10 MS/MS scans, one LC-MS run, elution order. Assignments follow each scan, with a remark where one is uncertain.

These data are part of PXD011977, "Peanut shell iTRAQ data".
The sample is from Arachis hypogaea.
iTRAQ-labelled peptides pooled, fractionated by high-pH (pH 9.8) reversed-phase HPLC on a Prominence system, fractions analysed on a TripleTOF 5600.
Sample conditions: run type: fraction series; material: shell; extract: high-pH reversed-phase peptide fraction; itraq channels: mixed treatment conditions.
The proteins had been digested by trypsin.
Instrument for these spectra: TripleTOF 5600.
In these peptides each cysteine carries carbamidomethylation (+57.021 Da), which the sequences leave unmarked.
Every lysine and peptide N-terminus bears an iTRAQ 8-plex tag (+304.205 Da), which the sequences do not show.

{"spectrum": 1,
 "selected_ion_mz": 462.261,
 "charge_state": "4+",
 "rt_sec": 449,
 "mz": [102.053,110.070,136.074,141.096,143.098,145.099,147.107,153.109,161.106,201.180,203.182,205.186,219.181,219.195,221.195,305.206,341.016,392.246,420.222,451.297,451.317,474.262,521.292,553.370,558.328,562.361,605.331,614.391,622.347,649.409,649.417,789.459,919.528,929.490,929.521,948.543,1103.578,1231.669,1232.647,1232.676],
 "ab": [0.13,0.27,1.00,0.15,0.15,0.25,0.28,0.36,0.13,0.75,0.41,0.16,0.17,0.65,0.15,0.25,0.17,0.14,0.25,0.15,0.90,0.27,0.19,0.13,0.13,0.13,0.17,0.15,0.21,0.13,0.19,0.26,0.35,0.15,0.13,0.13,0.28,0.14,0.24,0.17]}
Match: NRVDGTVGEYK - 0.55
Assignments: 102.05 (immonium E), 136.07 (immonium Y), 451.32 (y1), 474.26 (b6^2), 558.33 (b2-NH3), 614.39 (y2), 789.46 (b4), 929.52 (b6-H2O), 1232.65 (b9)

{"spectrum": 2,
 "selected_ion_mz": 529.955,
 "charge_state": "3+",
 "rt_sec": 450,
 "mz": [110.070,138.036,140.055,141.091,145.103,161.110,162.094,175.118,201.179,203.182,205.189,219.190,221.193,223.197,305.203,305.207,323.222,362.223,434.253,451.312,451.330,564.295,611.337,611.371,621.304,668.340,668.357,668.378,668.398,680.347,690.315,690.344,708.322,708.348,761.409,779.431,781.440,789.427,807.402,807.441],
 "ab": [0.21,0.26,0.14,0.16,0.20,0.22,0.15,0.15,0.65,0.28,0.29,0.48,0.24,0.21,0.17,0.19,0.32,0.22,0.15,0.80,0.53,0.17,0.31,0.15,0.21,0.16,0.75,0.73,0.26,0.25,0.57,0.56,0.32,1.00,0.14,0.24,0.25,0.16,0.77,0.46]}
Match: GSDGSVIGCK - 0.95
Assignments: 305.21 (tag ion), 362.22 (b1), 451.31 (y1), 564.30 (b3), 611.34 (y2), 621.30 (b4), 668.38 (y3), 680.35 (a5), 690.34 (b5-H2O), 708.35 (b5), 781.44 (y4), 807.40 (b6)

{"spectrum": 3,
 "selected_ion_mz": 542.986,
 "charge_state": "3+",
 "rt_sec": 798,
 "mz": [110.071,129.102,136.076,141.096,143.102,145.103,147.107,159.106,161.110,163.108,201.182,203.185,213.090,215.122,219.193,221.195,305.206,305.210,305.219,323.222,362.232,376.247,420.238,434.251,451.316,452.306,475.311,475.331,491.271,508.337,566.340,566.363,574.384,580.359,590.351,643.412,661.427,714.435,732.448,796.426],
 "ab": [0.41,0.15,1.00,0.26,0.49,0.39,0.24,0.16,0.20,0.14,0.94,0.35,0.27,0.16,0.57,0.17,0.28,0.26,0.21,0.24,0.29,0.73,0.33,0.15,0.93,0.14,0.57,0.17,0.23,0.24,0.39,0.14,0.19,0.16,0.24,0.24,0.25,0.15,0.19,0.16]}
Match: AVVSAVSEEK - 0.95
Assignments: 305.21 (tag ion), 376.25 (b1), 451.32 (y1), 475.31 (b2), 574.38 (b3), 580.36 (y2), 643.41 (b4-H2O), 661.43 (b4), 714.44 (b5-H2O), 732.45 (b5), 796.43 (y4)

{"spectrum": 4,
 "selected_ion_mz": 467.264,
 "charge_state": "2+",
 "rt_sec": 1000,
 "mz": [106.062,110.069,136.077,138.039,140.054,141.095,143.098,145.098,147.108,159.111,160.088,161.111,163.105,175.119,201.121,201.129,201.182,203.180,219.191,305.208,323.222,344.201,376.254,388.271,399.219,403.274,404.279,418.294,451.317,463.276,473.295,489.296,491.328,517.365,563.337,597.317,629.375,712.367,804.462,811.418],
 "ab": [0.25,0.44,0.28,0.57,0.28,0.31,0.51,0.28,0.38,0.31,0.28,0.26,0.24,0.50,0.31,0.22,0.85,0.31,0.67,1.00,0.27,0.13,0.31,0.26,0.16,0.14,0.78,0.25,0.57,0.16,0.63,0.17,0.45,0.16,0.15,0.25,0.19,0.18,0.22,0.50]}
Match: unknown

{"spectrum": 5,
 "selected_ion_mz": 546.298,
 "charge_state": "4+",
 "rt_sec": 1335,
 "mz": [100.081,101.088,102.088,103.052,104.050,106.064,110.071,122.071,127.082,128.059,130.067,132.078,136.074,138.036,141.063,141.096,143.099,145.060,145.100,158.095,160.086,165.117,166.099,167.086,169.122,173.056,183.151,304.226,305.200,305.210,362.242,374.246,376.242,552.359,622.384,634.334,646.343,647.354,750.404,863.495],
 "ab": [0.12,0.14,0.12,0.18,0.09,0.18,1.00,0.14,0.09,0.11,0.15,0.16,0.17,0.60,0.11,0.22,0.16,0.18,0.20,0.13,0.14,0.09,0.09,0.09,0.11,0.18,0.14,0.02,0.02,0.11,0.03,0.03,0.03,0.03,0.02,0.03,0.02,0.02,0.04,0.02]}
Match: no peptide assigned

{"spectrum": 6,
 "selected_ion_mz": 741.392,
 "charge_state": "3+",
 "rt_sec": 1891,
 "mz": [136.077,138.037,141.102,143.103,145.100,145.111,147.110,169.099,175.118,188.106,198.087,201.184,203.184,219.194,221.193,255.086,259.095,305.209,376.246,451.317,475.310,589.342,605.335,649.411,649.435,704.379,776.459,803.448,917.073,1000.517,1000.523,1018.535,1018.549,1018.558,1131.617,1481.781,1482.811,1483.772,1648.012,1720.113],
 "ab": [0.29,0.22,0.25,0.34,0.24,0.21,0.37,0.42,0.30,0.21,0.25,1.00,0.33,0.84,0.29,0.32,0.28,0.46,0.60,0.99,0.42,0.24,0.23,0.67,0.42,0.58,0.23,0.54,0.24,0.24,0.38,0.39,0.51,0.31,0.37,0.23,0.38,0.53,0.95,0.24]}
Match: EHRGSHYPIMRLHER - 0.25; or LGSGPSDNVDLPNSNK - 0.20
More than one peptide fits the precursor and some of the fragments.
Assignments (best match): 136.08 (immonium Y), 175.12 (y1)

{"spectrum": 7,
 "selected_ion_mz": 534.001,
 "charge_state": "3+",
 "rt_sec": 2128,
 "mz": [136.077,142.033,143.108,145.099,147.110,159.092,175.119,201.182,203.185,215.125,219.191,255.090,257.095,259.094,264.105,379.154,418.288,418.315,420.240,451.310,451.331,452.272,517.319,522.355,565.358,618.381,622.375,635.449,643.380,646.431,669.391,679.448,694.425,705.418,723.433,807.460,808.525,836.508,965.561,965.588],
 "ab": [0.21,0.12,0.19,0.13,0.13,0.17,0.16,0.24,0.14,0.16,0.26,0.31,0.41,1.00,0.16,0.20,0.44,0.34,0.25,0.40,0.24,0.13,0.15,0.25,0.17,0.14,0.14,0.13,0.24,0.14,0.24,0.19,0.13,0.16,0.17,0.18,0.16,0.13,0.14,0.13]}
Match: LFGTLEIAK - 0.95
Assignments: 418.29 (b1), 451.31 (y1), 522.36 (y2), 565.36 (b2), 622.38 (b3), 635.45 (y3), 705.42 (b4-H2O), 723.43 (b4), 836.51 (b5), 965.56 (b6)

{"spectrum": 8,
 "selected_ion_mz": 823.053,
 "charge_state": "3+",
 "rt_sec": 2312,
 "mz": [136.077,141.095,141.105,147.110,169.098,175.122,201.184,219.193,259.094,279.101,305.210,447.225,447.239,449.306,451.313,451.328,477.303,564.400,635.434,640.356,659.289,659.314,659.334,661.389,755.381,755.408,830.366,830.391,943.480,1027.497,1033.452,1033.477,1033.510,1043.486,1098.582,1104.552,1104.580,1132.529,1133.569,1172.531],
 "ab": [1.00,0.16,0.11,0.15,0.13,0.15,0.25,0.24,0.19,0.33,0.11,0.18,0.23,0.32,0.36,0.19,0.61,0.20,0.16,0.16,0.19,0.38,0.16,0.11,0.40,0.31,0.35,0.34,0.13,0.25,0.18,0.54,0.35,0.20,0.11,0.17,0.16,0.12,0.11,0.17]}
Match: DHHNNQDGIELSGPSDTNGR - 0.45
Assignments: 175.12 (y1), 447.23 (y4), 659.31 (b9-H2O^2), 830.39 (y16^2), 1033.48 (b6-NH3), 1132.53 (y11)

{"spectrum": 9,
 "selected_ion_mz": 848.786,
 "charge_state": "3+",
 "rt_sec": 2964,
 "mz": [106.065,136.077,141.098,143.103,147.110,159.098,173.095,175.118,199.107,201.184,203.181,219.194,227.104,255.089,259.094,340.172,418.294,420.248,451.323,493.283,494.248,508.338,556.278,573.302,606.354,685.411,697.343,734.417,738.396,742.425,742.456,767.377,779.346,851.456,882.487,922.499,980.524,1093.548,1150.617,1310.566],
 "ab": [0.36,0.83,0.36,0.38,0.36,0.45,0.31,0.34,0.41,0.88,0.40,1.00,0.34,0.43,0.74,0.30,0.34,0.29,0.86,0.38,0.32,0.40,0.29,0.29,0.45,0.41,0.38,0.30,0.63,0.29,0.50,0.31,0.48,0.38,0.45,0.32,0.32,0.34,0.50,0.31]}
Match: GMIQDMLGNEFYVGAYK - 0.40
Assignments: 136.08 (immonium Y), 451.32 (y1), 493.28 (b2), 606.35 (b3), 685.41 (y3), 734.42 (b4), 742.43 (y4), 1093.55 (b7)

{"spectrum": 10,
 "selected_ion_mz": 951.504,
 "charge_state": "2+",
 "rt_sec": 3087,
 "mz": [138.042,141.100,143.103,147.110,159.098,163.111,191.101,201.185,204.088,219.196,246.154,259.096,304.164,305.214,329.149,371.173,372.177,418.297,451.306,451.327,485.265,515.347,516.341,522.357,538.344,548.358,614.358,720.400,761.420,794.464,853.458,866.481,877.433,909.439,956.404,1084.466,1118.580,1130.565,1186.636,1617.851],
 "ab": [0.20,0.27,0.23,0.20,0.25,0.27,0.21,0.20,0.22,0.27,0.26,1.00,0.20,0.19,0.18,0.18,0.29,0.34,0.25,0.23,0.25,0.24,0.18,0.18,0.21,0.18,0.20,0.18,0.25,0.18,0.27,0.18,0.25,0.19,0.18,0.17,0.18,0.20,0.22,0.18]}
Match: none found